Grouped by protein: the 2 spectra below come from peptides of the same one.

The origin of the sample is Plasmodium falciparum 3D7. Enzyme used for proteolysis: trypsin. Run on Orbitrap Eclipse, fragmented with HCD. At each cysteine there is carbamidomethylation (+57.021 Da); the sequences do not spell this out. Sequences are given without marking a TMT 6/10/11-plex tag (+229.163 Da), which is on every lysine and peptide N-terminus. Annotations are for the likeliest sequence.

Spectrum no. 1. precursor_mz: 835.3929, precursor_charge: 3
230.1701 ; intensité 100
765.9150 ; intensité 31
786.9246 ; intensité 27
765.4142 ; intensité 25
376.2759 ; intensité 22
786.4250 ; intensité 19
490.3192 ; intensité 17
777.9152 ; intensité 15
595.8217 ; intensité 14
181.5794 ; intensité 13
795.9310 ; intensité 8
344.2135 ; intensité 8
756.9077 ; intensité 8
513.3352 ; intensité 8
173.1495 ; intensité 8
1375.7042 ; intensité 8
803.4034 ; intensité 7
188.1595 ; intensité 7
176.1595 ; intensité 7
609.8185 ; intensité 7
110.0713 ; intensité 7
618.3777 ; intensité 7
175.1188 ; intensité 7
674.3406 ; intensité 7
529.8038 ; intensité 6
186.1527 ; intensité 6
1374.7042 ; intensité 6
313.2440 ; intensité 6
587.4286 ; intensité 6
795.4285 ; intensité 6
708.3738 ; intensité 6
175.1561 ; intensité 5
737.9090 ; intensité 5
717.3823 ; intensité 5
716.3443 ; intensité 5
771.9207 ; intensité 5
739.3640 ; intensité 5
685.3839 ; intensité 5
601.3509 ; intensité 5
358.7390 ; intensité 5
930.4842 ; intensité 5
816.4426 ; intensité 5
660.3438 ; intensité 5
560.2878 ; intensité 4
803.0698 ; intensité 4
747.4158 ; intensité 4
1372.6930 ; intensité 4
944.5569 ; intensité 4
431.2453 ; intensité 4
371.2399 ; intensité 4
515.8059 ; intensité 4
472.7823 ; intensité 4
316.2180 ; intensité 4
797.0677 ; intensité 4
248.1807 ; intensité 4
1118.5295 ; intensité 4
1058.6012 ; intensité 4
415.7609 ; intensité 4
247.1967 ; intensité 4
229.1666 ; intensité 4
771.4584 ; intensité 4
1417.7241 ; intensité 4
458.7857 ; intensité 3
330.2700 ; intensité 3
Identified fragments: y(1) +K at 376.2759; y(2) +N at 490.3192; y(3) +Q at 618.3777; y(4) +E at 747.4158; b(1) +K at 587.4286; b(2)(2+) +E at 358.7390; b(3)(2+) +N at 415.7609; b(4) +N at 944.5569; b(4)(2+) at 472.7823; b(5) +N at 1058.6012; b(5)(2+) at 529.8038; b(6)(2+) +C at 609.8185; b(7)(2+) +E at 674.3406; y(3)-NH3 at 601.3509; y(5)-H3PO4 at 816.4426; y(6)-H3PO4 at 930.4842; cleaved tag at 230.1701
Ranked matches:
1. KENNNCEENS(ph)EQNK (0.99)

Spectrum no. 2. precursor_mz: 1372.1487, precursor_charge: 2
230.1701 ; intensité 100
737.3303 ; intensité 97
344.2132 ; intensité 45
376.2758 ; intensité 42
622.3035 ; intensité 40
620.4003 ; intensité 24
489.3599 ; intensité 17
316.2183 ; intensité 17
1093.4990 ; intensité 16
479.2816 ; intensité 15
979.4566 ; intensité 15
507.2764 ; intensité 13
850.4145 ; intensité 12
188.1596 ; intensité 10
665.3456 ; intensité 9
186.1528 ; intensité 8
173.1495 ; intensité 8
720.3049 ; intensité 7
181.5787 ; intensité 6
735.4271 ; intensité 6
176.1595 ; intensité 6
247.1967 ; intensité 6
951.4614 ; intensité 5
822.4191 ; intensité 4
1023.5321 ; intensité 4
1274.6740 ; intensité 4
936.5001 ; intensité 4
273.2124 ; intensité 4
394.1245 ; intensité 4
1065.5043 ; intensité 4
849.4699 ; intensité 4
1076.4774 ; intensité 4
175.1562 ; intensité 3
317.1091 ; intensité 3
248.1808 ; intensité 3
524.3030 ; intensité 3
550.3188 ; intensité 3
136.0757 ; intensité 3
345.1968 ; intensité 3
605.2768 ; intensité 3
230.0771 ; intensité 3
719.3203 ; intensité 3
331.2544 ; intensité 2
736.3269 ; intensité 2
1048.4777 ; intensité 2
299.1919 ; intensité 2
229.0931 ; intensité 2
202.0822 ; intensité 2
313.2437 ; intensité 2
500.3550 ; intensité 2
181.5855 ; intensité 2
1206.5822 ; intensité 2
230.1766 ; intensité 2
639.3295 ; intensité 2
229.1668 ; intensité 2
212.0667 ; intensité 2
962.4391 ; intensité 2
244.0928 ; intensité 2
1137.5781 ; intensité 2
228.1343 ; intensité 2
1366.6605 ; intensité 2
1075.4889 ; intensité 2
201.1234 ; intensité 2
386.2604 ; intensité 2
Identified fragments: y(1) +K at 376.2758; y(2) +L at 489.3599; y(3) +M at 620.4003; y(4) +D at 735.4271; y(5) +N at 849.4699; y(6) +S at 936.5001; y(7) +S at 1023.5321; y(8) +N at 1137.5781; b(1) +N at 344.2132; b(2) +Y at 507.2764; b(3) +D at 622.3035; b(4) +D at 737.3303; b(5) +I at 850.4145; b(6) +E at 979.4566; b(7) +N at 1093.4990; b(8) +L at 1206.5822; b(3)-NH3 at 605.2768; b(4)-H2O at 719.3203; b(4)-NH3 at 720.3049; b(6)-NH3 at 962.4391; b(7)-H2O at 1075.4889; b(7)-NH3 at 1076.4774; a(1) at 316.2183; a(2) at 479.2816; a(5) at 822.4191; a(6) at 951.4614; a(7) at 1065.5043; int NS at 202.0822; int NL at 228.1343; int NN at 229.0931; int DN at 230.0771; int EN at 244.0928; int SND at 317.1091; int YDD at 394.1245; immonium Y at 136.0757; cleaved tag at 230.1701
Ranked matches:
1. NYDDIENLGDNNNSSNDMLK (0.99)

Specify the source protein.
protein-serine/threonine phosphatase (PF3D7_1138500, Q8IHY0).

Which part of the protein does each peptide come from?
NYDDIENLGDNNNSSNDMLK (270-289), KENNNCEENSEQNK (326-339).

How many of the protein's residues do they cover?
The peptides cover 34 of the 924 residues, i.e. 4%.